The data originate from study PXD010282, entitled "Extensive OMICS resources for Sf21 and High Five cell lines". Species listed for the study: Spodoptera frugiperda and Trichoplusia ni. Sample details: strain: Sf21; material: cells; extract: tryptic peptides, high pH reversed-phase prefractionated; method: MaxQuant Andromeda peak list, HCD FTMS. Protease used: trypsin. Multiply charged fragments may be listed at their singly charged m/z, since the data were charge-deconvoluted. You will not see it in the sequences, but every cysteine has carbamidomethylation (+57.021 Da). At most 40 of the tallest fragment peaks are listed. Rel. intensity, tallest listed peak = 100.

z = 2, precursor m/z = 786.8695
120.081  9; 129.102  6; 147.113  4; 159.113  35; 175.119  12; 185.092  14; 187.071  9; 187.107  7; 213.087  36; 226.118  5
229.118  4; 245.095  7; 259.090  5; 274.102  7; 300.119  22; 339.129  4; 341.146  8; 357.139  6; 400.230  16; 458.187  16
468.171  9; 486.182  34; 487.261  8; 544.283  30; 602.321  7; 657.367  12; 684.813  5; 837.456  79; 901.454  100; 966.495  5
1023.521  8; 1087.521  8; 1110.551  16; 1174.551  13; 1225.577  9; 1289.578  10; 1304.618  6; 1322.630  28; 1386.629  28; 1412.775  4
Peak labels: 159.113 = a2, 175.119 = y1, 185.092 = internal SP, 187.071 = internal GE, 187.107 = b2, 213.087 = internal PD, 226.118 = internal PQ, 245.095 = internal PM[+15.9949], 274.102 = internal SGE, 300.119 = internal PDS, 357.139 = internal PDSG, 400.230 = y3, 486.182 = internal PDSGE, 487.261 = y4, 544.283 = y5, 657.367 = y6, 684.813 = y13-H2O 2+, 837.456 = y8-CH4SO, 901.454 = y8, 966.495 = y9-CH4SO, 1023.521 = y10-CH4SO, 1087.521 = y10, 1110.551 = y11-CH4SO, 1174.551 = y11, 1225.577 = y12-CH4SO, 1289.578 = y12, 1322.630 = y13-CH4SO, 1386.629 = y13
Peptide call: SVPDSGEPM[+15.9949]IGSPQR
Confidence in the match: 0.99
Error: -0.3 ppm; Intensity explained: 87%; Taxon: Spodoptera frugiperda; Measured neutral mass: 1571.724 Da